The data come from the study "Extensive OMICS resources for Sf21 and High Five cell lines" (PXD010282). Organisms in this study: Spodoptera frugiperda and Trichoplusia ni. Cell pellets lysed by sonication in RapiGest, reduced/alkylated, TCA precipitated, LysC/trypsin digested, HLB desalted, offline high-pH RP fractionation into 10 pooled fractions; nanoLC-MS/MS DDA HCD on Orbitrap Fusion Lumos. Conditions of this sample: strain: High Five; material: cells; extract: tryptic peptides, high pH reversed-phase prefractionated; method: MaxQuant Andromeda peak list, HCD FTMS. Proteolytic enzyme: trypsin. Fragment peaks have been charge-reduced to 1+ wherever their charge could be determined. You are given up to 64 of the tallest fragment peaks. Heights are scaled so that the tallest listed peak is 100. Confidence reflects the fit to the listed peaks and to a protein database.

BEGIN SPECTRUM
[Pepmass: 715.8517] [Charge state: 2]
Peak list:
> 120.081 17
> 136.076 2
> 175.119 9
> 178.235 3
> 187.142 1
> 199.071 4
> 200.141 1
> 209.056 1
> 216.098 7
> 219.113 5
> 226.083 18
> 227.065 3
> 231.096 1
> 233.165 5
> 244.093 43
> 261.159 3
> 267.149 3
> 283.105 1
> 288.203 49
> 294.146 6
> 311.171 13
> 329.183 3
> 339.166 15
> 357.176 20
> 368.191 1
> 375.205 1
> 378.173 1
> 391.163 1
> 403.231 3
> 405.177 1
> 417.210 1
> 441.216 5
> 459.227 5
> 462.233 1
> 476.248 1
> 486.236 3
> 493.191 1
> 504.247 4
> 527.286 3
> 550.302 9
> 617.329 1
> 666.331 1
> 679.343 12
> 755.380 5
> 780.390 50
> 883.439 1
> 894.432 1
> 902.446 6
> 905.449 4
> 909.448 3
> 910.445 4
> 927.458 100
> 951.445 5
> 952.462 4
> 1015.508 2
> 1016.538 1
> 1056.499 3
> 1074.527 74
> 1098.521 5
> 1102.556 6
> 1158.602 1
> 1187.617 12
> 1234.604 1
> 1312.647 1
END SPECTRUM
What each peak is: 175.119 = y1; 288.203 = y2; 403.231 = y3; 550.302 = y4; 679.343 = y5; 780.390 = y6; 927.458 = y7; 1074.527 = y8; 1187.617 = y9; 244.093 = b2; 357.176 = b3; 504.247 = b4; 909.448 = y7-H2O; 226.083 = b2-H2O; 227.065 = b2-NH3; 339.166 = b3-H2O; 486.236 = b4-H2O; 216.098 = a2; 329.183 = a3; 476.248 = a4; 231.096 = internal TE; 233.165 = internal LF-CO; 261.159 = internal LF; 375.205 = internal NLF; 493.191 = internal TEFD; 120.081 = imm. F; 910.445 = y7-H2O 13C
Matches:
- ENLFFTEFDIR, secure, 99%
Modifications: none | Elemental formula: C67H95N15O20 | Monoisotopic mass: 1429.6878 Da | Share of listed intensity explained: 81% | Cleavages seen: 9 of 10 | From protein: Probable RNA-binding protein CG14230 (LOC113495090, A0A7E5VMD2)